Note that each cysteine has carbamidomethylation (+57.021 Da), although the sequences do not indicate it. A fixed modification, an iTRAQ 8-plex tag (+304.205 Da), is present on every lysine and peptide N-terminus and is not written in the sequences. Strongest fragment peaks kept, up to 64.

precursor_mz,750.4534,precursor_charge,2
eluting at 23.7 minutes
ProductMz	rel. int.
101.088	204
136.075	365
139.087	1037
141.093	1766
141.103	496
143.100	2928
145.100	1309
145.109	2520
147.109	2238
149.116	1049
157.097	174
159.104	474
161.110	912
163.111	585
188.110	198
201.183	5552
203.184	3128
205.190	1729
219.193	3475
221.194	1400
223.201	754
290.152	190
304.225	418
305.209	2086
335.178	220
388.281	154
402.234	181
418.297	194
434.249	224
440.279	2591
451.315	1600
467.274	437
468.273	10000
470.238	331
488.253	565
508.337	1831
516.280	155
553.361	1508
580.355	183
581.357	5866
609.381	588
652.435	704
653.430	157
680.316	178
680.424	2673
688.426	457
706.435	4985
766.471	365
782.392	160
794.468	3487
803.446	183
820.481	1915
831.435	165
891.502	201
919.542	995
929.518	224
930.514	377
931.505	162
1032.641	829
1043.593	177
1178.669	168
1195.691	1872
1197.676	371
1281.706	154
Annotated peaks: b1 = 468.27, b2 = 581.36, y4 = 706.44, b4 = 794.47, b3 = 680.42, a1 = 440.28, tag ion = 305.21, y5 = 820.48, y2 = 508.34, y1 = 451.32, a2 = 553.36, y6 = 919.54, a3 = 652.44, y3 = 609.38, y4-H2O = 688.43, a4 = 766.47, Imm-Y = 136.08, y5-NH3 = 803.45, y5-NH3(2+) = 402.23
What it could be:
- YLVNPTGK, 0.99
Elemental formula: C55[13C]14H114N16[15N]2O18; Calculated mass: 1498.8969 Da; Explained intensity: 51%; Bonds covered: 7 of 7; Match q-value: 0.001; Observed mass: 1498.892 Da; Residues the ladder does not order: none

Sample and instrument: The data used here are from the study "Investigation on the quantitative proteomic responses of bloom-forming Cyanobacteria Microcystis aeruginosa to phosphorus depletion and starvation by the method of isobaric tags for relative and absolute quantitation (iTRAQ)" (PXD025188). The sample derives from Microcystis aeruginosa. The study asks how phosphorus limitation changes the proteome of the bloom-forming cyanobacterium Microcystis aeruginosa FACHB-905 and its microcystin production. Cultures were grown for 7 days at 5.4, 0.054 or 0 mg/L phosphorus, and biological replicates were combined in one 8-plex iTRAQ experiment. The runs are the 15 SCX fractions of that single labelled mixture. Cells ground in liquid nitrogen, TCA/acetone precipitation, SDT lysis, FASP trypsin digestion, 8-plex iTRAQ labelling, pooled, SCX fractionation into 15 fractions, C18 nanoLC-MS/MS (60 min) on Q Exactive, positive mode, top-10 HCD. Digestion protease: trypsin. How were the spectra acquired? On Q Exactive HF, using HCD.